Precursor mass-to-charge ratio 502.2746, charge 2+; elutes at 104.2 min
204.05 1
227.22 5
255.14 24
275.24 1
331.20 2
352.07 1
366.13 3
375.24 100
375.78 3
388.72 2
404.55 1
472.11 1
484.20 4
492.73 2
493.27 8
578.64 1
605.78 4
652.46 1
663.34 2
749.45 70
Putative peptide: [Formyl]-LIPTFEAGK, 85%
Chemical formula: C47H74N10O14
Error: -3.9 ppm
Residues the ladder does not order: L1-I2, P3-E6, A7-K9
Assigned peaks: 275.24 y3, 749.45 y7, 375.24 y7++, 255.14 b2, 227.22 a2, 493.27 parent-H2O++

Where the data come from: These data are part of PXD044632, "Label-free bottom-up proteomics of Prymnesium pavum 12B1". Organism(s): Prymnesium parvum. Conditions of this sample: strain: 12B1; material: lyophilized cell pellet; extract: tryptic peptides (urea/SDS lysate). The enzyme used for digestion was trypsin. Acquired on Orbitrap Fusion with CID. Fragments were measured at unit resolution, so match them within 0.5 m/z.